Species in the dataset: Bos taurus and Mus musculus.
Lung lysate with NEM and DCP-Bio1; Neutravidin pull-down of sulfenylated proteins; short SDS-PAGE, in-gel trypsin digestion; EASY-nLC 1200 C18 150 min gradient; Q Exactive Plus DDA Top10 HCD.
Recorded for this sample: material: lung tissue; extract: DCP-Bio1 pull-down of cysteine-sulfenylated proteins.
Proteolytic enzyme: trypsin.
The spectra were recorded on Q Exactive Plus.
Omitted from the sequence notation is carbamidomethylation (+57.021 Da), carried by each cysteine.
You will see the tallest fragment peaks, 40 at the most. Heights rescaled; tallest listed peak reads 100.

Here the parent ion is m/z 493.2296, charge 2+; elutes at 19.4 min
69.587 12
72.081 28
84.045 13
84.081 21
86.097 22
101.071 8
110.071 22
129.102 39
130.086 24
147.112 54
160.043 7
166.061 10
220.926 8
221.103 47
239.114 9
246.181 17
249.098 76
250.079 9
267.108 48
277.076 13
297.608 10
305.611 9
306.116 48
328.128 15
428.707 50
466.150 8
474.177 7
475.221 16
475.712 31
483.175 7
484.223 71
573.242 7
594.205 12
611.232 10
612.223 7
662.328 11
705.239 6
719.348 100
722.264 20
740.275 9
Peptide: EHGCQQVK
Certainty: 99%
Runners-up: nothing close
PTMs: only the fixed ones
Molecular formula: C39H64N14O14S
Calculated mass: 984.4447 Da
Mass error: -0.1 ppm
Intensity explained: 76%
Bond coverage: 6 of 7
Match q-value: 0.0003
Organism: Mus musculus
Fragment matches: 72.081 is imm(V) | 84.045 is imm(E-H2O) | 84.081 is imm(K-NH3) | 101.071 is imm(Q) | 110.071 is imm(H) | 129.102 is y(1)-H2O | 130.086 is y(1)-NH3 | 147.112 is y(1) | 239.114 is a(2) | 246.181 is y(2) | 249.098 is b(2)-H2O | 267.108 is b(2) | 297.608 is b(5)-H2O²⁺ | 306.116 is b(3)-H2O | 428.707 is y(7)²⁺ | 466.150 is b(4)-H2O | 474.177 is int. GCQQ | 483.175 is int. HGCQ | 484.223 is precursor-H2O²⁺ | 594.205 is b(5)-H2O | 612.223 is b(5) | 662.328 is y(5) | 719.348 is y(6) | 722.264 is b(6)-H2O | 740.275 is b(6)